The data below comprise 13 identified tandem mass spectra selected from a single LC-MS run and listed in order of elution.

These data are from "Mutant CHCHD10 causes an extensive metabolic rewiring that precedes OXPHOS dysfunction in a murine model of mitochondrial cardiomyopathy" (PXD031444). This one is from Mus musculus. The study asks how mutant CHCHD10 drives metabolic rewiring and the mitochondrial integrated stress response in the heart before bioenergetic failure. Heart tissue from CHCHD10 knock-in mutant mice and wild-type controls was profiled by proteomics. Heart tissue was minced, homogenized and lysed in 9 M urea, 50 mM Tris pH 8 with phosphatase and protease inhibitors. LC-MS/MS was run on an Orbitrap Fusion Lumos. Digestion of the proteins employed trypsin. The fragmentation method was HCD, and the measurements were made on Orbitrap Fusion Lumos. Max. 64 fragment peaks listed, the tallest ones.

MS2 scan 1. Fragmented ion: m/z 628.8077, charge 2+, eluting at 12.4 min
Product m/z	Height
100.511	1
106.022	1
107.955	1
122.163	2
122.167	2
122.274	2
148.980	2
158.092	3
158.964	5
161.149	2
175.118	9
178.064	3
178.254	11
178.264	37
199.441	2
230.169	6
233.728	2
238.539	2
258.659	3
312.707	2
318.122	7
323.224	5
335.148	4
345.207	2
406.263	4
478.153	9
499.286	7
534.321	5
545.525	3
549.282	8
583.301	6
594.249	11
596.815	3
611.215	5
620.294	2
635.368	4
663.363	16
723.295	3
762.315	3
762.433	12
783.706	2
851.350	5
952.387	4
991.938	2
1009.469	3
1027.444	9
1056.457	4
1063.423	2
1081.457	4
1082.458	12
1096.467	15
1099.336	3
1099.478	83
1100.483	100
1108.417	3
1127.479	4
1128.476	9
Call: [TMTpro]-TQEVC[Carbamidomethyl]C[Carbamidomethyl]R - 98%
Calculated monoisotopic mass: 1255.5974 Da; Precursor mass error: +2.8 ppm; Source protein: Latent-transforming growth factor beta-binding protein 4 (Ltbp4, Q8K4G1); Residues: 306-312; Observed mass: 1255.601 Da
Fragment matches:
  663.363 b3
  762.433 b4
  594.249 y4
  175.118 y1
  478.153 y3-NH3
  318.122 y2-NH3
  534.321 b2
  851.350 y6
  406.263 b1
  635.368 a3
  335.148 y2
  158.092 y1-NH3
  723.295 y5
  620.294 precursor-NH3^2

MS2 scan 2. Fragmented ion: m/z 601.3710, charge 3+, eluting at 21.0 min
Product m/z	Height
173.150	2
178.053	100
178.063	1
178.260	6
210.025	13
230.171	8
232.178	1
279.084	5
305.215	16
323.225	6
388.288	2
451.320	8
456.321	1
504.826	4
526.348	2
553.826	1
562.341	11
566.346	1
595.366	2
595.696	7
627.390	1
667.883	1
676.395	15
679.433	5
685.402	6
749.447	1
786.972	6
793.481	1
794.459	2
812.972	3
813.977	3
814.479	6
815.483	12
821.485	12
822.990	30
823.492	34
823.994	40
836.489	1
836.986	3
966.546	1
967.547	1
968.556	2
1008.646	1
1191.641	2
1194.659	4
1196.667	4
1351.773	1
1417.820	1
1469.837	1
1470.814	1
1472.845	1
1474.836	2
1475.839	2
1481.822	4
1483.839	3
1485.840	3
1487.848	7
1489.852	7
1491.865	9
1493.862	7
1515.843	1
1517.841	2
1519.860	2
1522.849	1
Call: [TMTpro]-K[TMTpro]RDDLDK[TMTpro] - 90%
Calculated monoisotopic mass: 1801.0879 Da; Precursor mass error: +1.8 ppm; Source protein: Spectrin alpha chain, erythrocytic 1 (Spta1, P08032); Residues: 1433-1439; Observed mass: 1801.091 Da
Fragment matches:
  305.215 tag ion
  676.395 b6^2
  562.341 b4^2
  451.320 y1
  595.696 precursor-NH3^3
  679.433 y3
  504.826 b3^2
  794.459 y4
  595.366 precursor-H2O^3
  566.346 y2
  667.883 b6-NH3^2
  553.826 b4-NH3^2
  1008.646 b3
  1351.773 b6

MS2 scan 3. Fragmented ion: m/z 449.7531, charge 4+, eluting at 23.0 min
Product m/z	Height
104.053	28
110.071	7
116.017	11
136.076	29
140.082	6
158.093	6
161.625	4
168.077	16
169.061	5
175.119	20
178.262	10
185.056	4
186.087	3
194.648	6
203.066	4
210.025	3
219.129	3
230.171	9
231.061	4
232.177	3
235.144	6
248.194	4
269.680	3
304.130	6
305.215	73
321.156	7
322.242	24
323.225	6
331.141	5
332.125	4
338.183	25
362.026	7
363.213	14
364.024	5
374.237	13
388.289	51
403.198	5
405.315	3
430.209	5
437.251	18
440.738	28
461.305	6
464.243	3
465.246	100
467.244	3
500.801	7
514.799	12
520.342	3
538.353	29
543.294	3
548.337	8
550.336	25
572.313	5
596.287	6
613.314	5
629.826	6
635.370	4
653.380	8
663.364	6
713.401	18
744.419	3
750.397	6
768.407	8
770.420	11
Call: [TMTpro]-C[Carbamidomethyl]MK[TMTpro]DDSK[TMTpro] - 99%
Calculated monoisotopic mass: 1794.9790 Da; Precursor mass error: +2.4 ppm; Source protein: Troponin C, slow skeletal and cardiac muscles (Tnnc1, P19123); Residues: 84-90; Observed mass: 1794.983 Da
Fragment matches:
  465.246 b1
  305.215 tag ion
  538.353 y2
  104.053 imm. M
  437.251 a1
  514.799 b3^2
  653.380 y3
  768.407 y4
  596.287 b2
  750.397 y4-H2O
  663.364 internal-K[TMTpro]DD
  629.826 b5^2
  572.313 b4^2
  635.370 y3-H2O
  269.680 y2^2
  520.342 y2-H2O

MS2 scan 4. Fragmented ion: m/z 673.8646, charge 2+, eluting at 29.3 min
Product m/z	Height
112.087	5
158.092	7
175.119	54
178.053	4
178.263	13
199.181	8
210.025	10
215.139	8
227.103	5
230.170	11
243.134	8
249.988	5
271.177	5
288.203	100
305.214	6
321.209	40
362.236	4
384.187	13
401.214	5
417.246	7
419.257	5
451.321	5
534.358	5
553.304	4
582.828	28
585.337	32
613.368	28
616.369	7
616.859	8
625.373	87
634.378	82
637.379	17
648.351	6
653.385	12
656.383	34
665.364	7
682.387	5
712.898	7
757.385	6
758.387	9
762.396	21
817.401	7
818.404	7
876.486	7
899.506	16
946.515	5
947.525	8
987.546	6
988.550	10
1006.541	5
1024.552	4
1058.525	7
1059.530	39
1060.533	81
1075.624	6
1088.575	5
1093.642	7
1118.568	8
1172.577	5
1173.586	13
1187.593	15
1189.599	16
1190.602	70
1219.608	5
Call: [TMTpro]-GVEGDLAPER - 90%
Calculated monoisotopic mass: 1345.7162 Da; Precursor mass error: -1.2 ppm; Source protein: Papilin (Papln, Q9EPX2); Residues: 259-268; Observed mass: 1345.715 Da
Fragment matches:
  175.119 y1
  585.337 y5
  762.396 b5
  384.187 y3-NH3
  158.092 y1-NH3
  305.214 tag ion
  757.385 y7
  401.214 y3
  112.087 imm. R-NH3
  946.515 b7
  362.236 b1

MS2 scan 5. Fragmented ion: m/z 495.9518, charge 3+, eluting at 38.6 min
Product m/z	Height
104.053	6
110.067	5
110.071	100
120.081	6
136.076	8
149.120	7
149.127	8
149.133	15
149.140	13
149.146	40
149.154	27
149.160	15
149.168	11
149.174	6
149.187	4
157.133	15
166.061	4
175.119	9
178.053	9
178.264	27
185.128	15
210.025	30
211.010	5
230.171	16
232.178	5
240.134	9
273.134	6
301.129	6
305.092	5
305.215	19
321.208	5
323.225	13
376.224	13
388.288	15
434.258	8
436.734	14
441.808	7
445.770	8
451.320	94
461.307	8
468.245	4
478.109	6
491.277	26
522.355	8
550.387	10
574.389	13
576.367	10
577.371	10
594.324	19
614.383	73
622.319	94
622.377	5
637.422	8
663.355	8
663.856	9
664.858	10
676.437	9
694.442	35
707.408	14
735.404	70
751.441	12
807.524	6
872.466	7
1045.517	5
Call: [TMTpro]-EGMLHYK[TMTpro] - 99%
Calculated monoisotopic mass: 1484.8307 Da; Precursor mass error: +2.0 ppm; Source protein: Pleckstrin homology domain-containing family M member 2 (Plekhm2, Q80TQ5); Residues: 774-780; Observed mass: 1484.834 Da
Fragment matches:
  110.071 imm. H
  622.319 b3
  451.320 y1
  614.383 y2
  735.404 b4
  491.277 b2
  305.215 tag ion
  594.324 a3
  707.408 a4
  436.734 b5^2
  376.224 y3^2
  751.441 y3
  434.258 b1
  136.076 imm. Y
  872.466 b5
  301.129 internal-HY
  273.134 internal-HY-CO
  104.053 imm. M

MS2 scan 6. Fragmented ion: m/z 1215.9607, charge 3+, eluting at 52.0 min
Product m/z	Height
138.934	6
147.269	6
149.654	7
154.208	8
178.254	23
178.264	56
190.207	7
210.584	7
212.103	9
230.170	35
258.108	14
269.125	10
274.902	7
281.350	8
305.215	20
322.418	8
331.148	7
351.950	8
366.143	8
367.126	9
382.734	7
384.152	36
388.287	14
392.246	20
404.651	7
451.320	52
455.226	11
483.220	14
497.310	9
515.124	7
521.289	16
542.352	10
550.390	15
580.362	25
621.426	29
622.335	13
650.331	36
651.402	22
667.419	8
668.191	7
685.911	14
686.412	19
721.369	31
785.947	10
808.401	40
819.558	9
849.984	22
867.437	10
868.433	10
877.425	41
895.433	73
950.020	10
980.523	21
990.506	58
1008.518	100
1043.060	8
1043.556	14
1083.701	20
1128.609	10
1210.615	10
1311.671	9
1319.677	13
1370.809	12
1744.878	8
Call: [TMTpro]-SEEASSLPNGDVAGEAEGAAEGTEK[TMTpro]AEK[TMTpro] - 99%
Calculated monoisotopic mass: 3644.8475 Da; Precursor mass error: +3.5 ppm; Source protein: SH3 domain-binding glutamic acid-rich protein (Sh3bgr, Q9WUZ7); Residues: 108-135; Observed mass: 3644.860 Da
Fragment matches:
  1008.518 b7
  895.433 b6
  990.506 b7-H2O
  451.320 y1
  877.425 b6-H2O
  808.401 b5
  650.331 b3
  384.152 internal-PNGD
  721.369 b4
  580.362 y2
  651.402 y3
  849.984 y11^2
  980.523 a7
  305.215 tag ion
  392.246 b1
  1083.701 y4
  686.412 y7^2 isotope
  521.289 b2
  685.911 y7^2
  1043.556 y15^2 isotope
  258.108 internal-AGE
  483.220 internal-PNGDV
  1319.677 y21^2
  622.335 a3
  1370.809 y7
  542.352 y4^2
  785.947 y9^2
  950.020 y13^2
  868.433 a6 isotope
  269.125 internal-PNG
  867.437 a6
  212.103 internal-PN
  1043.060 y15^2

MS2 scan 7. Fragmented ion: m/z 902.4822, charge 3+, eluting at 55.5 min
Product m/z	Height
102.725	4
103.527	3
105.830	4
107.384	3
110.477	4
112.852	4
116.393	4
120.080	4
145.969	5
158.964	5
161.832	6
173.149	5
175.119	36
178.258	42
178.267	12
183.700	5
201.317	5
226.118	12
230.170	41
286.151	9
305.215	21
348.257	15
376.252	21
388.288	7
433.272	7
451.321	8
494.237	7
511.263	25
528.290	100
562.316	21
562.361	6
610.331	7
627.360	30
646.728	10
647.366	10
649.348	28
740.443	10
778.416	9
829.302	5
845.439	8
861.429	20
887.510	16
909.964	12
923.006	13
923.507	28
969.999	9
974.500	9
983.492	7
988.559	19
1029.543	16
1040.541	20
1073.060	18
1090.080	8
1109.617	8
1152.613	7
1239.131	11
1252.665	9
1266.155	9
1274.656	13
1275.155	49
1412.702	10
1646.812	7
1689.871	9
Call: [TMTpro]-AGESPDK[TMTpro]C[Carbamidomethyl]TYTFIVPQQR - 99%
Calculated monoisotopic mass: 2704.4140 Da; Precursor mass error: +4.0 ppm; Source protein: Angiopoietin-related protein 2 (Angptl2, Q9R045); Residues: 47-64; Observed mass: 2704.425 Da
Fragment matches:
  528.290 y4
  175.119 y1
  627.360 y5
  649.348 b4
  923.507 y12^2 isotope
  511.263 y4-NH3
  376.252 b1
  562.316 b3
  305.215 tag ion
  861.429 b6
  988.559 y8
  887.510 y7
  348.257 a1
  923.006 y12^2
  909.964 b11^2
  226.118 internal-PQ
  647.366 b7^2
  740.443 y6
  1412.702 y11
  286.151 y2-NH3
  1266.155 b17^2
  974.500 b12-H2O^2
  1252.665 y10
  433.272 b2
  610.331 y5-NH3
  983.492 b12^2
  120.080 imm. F

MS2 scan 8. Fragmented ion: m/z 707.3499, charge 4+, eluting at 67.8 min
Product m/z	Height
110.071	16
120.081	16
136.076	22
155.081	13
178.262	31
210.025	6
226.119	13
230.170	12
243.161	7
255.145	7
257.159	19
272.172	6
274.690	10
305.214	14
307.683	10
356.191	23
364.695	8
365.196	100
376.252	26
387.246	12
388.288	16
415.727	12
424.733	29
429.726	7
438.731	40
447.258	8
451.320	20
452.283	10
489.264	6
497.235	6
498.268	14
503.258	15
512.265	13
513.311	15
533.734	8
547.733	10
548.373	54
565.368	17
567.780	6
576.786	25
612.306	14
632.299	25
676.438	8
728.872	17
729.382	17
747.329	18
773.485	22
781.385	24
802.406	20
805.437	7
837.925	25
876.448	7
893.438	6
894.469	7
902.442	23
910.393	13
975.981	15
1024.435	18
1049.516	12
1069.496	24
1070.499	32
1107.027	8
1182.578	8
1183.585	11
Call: [TMTpro]-AHTDFFEAFK[TMTpro]NYDESGSPR - 90%
Calculated monoisotopic mass: 2825.3906 Da; Precursor mass error: -7.1 ppm; Source protein: COP9 signalosome complex subunit 2 (Cops2, P61202); Residues: 254-272; Observed mass: 2825.370 Da
Fragment matches:
  365.196 b4^2
  438.731 b5^2
  376.252 b1
  576.786 b7^2
  837.925 y12^2
  632.299 y6
  356.191 b4-H2O^2
  902.442 y13^2
  136.076 imm. Y
  802.406 y11^2
  257.159 b2^2
  747.329 y7
  1024.435 y9
  728.872 y10^2
  729.382 b4
  120.081 imm. F
  110.071 imm. H
  975.981 y14^2
  513.311 b2
  503.258 y5
  305.214 tag ion
  612.306 b8^2
  910.393 y8
  512.265 b6^2
  1049.516 y15^2
  307.683 b3^2
  1107.027 y16^2
  255.145 y2-NH3
  876.448 b5
  429.726 b5-H2O^2
  893.438 y13-H2O^2
  567.780 b7-H2O^2
  272.172 y2

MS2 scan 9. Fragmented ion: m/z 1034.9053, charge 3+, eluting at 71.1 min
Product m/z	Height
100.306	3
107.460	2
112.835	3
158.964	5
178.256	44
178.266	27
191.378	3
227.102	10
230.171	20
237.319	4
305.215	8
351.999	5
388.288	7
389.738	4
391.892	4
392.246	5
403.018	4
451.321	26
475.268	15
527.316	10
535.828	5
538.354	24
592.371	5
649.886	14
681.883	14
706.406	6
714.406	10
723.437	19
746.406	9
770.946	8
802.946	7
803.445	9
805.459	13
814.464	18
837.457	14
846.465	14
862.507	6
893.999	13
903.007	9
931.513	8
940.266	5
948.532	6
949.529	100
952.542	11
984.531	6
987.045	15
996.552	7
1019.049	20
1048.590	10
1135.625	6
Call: [TMTpro]-SYM[Oxidation]K[TMTpro]IDELSLYSVPEGQSK[TMTpro] - 99%
Calculated monoisotopic mass: 3101.6776 Da; Precursor mass error: +5.3 ppm; Source protein: MICOS complex subunit Mic26 (Apoo, Q9DCZ4); Residues: 33-51; Observed mass: 3101.694 Da
Fragment matches:
  949.529 y6
  451.321 y1
  538.354 y2
  1019.049 b12-H2O^2
  723.437 y4
  475.268 y6^2
  837.457 b9-H2O^2
  681.883 b6^2
  846.465 b9^2
  893.999 b10-H2O^2
  1048.590 y7
  227.102 internal-PE
  527.316 a2
  903.007 b10^2
  803.445 b8^2 isotope
  746.406 b7^2
  931.513 y6-H2O
  305.215 tag ion
  802.946 b8^2
  706.406 y4-NH3
  984.531 b11^2
  1135.625 y8
  392.246 b1

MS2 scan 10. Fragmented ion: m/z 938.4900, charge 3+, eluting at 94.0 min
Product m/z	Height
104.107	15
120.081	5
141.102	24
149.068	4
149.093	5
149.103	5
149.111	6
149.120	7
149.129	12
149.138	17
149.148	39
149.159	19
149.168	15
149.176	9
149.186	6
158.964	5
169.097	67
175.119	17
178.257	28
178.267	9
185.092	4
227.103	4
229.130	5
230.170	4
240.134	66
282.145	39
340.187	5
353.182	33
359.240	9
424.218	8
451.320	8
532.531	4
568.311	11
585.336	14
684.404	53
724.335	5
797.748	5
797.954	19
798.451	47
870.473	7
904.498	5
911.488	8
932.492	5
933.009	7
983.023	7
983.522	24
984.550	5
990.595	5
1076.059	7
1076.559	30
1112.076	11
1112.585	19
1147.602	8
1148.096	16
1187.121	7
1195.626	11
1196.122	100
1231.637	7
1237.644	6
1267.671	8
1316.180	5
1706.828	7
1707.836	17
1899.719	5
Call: [Acetyl]-AAPAAPAAGETGPDARLEAALADVPELAR - 90%
Calculated monoisotopic mass: 2812.4355 Da; Precursor mass error: +4.5 ppm; Observed mass: 2812.448 Da
Fragment matches:
  240.134 internal-APA
  684.404 y6
  282.145 b3
  353.182 b4
  797.954 y15^2
  175.119 y1
  585.336 y5
  568.311 y5-NH3
  1195.626 y24^2
  359.240 y3
  424.218 b5
  1187.121 y24-NH3^2
  1076.059 y21^2
  983.023 y19^2
  870.473 y8
  1237.644 y12-NH3
  932.492 y18^2
  340.187 internal-PEL
  229.130 y2-NH3
  185.092 b2

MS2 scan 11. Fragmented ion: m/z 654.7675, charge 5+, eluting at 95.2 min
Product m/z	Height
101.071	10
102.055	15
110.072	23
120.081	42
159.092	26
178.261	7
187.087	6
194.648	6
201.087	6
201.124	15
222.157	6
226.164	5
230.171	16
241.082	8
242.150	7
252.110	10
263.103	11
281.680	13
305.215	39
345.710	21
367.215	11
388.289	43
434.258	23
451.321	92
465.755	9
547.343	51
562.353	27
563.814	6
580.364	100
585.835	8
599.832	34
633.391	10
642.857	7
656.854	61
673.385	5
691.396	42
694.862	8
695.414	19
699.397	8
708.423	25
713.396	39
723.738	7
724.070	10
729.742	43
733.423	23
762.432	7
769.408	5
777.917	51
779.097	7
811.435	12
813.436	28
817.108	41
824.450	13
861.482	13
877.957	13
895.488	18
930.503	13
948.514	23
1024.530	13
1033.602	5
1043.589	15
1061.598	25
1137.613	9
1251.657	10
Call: [TMTpro]-ELWQSIHNLEAEK[TMTpro]FDLQEK[TMTpro] - 99%
Calculated monoisotopic mass: 3268.7914 Da; Precursor mass error: +3.0 ppm; Source protein: Troponin T, cardiac muscle (Tnnt2, P50752); Residues: 248-266; Observed mass: 3268.801 Da
Fragment matches:
  580.364 y2
  451.321 y1
  656.854 b8^2
  547.343 b2
  777.917 b10^2
  729.742 b13^3
  120.081 imm. F
  691.396 y12^3
  817.108 b15^3
  305.215 tag ion
  713.396 b9^2
  599.832 b7^2
  813.436 b11^2
  562.353 y2-H2O
  159.092 imm. W
  1061.598 b6
  708.423 y3
  110.072 imm. H
  434.258 b1
  948.514 b5
  733.423 b3
  345.710 y3-H2O^2
  1043.589 b6-H2O
  102.055 imm. E
  201.124 internal-SI
  877.957 b12^2
  824.450 internal-EK[TMTpro]FD
  281.680 y2-H2O^2
  930.503 b5-H2O
  861.482 b4
  263.103 internal-FD
  252.110 internal-HN
  633.391 internal-AEK[TMTpro]
  101.071 imm. Q
  242.150 internal-LQ
  762.432 internal-EAEK[TMTpro]
  201.087 internal-EA
  226.164 y1^2
  1033.602 a6
  769.408 b10-NH3^2

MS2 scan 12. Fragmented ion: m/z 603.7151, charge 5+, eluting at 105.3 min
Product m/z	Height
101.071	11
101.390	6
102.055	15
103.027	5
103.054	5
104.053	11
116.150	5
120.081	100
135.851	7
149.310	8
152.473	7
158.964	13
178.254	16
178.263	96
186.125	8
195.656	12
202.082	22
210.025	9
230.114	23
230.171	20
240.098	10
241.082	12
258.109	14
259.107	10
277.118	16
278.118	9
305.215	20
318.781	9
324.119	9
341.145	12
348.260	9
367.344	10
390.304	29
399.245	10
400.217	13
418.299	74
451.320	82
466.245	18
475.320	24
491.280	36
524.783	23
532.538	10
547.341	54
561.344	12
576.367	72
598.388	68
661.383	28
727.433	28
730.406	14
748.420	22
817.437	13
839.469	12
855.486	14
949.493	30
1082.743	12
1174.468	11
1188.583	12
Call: [TMTpro]-IEGGSSNVFSMFEQTQIQEFK[TMTpro] - 90%
Calculated monoisotopic mass: 3013.5352 Da; Precursor mass error: +1.3 ppm; Observed mass: 3013.539 Da
Fragment matches:
  120.081 imm. F
  451.320 y1
  418.299 b1
  576.367 a3
  598.388 y2
  547.341 b2
  949.493 b7
  390.304 a1
  727.433 y3
  661.383 b4
  230.114 internal-QT
  748.420 b5
  202.082 internal-SN
  305.215 tag ion
  277.118 internal-FE
  102.055 imm. E
  855.486 y4
  258.109 internal-EQ
  730.406 b5-H2O
  817.437 b6-H2O
  104.053 imm. M
  101.071 imm. Q
  240.098 internal-EQ-H2O
  259.107 internal-FE-H2O

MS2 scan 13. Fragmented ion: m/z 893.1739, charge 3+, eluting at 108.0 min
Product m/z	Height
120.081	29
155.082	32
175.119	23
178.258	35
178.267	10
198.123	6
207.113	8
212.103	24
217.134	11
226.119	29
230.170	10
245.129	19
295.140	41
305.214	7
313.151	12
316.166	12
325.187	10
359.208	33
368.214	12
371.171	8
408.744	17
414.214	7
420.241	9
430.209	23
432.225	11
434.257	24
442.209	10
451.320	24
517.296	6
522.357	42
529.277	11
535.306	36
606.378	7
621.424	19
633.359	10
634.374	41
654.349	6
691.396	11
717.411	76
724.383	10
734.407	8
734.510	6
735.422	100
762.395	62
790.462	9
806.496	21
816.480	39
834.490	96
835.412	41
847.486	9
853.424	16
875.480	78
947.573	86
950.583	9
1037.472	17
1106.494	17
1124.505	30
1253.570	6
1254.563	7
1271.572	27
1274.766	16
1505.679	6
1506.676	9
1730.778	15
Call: [TMTpro]-DVNEIPFANVPNISELVAK[TMTpro] - 99%
Calculated monoisotopic mass: 2676.4984 Da; Precursor mass error: +0.6 ppm; Source protein: Protein mono-ADP-ribosyltransferase PARP4 (Parp4, E9PYK3); Residues: 1175-1193; Observed mass: 2676.500 Da
Fragment matches:
  875.480 b5
  762.395 b4
  522.357 y2
  120.081 imm. F
  451.320 y1
  430.209 internal-PFAN
  621.424 y3
  1274.766 y9
  316.166 internal-PFA
  529.277 internal-PFANV
  432.225 internal-FANV
  325.187 internal-PNI
  633.359 b3
  420.241 b1
  950.583 y6
  847.486 a5
  305.214 tag ion
  734.510 y4
  654.349 internal-PNISEL